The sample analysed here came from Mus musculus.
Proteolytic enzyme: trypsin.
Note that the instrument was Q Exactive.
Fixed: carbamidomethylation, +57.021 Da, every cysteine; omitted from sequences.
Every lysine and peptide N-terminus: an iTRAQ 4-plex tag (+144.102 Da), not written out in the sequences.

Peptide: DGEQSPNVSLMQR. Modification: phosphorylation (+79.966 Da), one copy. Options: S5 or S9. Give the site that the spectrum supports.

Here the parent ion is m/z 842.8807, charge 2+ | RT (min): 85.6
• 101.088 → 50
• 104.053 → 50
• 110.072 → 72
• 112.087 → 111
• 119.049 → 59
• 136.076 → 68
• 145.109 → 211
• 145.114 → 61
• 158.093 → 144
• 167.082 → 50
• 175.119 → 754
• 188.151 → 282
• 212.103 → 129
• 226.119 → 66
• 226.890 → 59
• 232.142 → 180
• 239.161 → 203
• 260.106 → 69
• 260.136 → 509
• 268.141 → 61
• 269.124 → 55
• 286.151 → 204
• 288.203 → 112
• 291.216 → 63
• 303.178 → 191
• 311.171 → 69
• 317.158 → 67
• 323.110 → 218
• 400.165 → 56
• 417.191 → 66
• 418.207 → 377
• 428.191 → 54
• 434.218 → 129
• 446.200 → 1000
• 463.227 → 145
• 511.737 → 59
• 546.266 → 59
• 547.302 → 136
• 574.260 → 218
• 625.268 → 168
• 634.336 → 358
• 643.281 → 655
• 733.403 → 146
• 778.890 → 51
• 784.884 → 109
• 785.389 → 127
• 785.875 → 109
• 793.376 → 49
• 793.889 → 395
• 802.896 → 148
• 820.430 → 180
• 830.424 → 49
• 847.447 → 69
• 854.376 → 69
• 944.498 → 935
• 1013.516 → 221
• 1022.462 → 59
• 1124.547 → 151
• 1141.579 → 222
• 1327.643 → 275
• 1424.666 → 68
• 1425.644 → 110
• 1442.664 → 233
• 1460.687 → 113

Agreement with y5 at 634.336, y6 at 733.403 and y8 at 944.498 is found for S5 but not for S9. The modification is assigned to S5: DGEQS(+79.97)PNVSLMQR.

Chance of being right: 99%
Fragment annotation:
- 175.119: y1
- 303.178: y2
- 434.218: y3
- 547.302: y4
- 634.336: y5
- 733.403: y6
- 847.447: y7
- 944.498: y8
- 260.136: b1
- 317.158: b2
- 446.200: b3
- 574.260: b4
- 158.093: y1-NH3
- 286.151: y2-NH3
- 417.191: y3-NH3
- 830.424: y7-NH3
- 1013.516: y9-H3PO4
- 1141.579: y10-H3PO4
- 1327.643: y12-H3PO4
- 428.191: b3-H2O
- 643.281: b5-H3PO4
- 854.376: b7-H3PO4
- 232.142: a1
- 418.207: a3
- 546.266: a4
- 793.889: parent-H3PO4++
- 212.103: PN internal
- 260.106: MQ internal
- 311.171: PNV internal
- 104.053: M immonium
- 112.087: R-NH3 immonium
- 145.109: tag ion